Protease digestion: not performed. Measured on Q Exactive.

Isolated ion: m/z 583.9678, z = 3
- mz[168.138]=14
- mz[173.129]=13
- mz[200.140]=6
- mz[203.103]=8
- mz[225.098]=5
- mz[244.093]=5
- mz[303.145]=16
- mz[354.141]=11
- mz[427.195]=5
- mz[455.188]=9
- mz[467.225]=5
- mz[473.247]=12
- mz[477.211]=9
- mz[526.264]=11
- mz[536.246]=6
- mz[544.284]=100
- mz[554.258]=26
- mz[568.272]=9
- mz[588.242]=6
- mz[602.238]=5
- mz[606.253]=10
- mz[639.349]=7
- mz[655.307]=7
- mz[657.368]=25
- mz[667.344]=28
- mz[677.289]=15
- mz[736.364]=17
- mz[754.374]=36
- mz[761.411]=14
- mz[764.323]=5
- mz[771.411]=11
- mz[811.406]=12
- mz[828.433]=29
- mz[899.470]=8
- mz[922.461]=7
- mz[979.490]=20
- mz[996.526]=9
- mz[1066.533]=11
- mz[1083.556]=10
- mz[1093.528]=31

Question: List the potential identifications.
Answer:
- VTTDHISPAGNIARNSP (confidence 99%)

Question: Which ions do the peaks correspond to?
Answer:
ion	m/z
a(2)	173.129
y(2)	203.103
internal-TDH	354.141
internal-TTDH	455.188
internal-TDHI	467.225
y(4)	473.247
a(5)	526.264
b(5)-H2O	536.246
y(5)	544.284
b(5)	554.258
a(6)	639.349
y(6)	657.368
b(6)	667.344
b(7)-H2O	736.364
b(7)	754.374
y(7)	771.411
y(8)-NH3	811.406
y(8)	828.433
y(9)	899.470
b(9)	922.461
b(10)	979.490
y(10)	996.526
y(11)-NH3	1066.533
y(11)	1083.556
b(11)	1093.528

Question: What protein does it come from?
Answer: Cytoplasmic aconitate hydratase (Aco1, P28271, Mus musculus), residues 675 to 691.

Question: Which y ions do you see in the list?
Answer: y2, y4, y5, y6, y7, y8, y9, y10 and y11.

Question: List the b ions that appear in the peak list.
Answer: b5, b6, b7, b9, b10 and b11.

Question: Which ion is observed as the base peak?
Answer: The ion observed at m/z 544.284 is y(5). It represents the last 5 residues (ARNSP), charge 1+.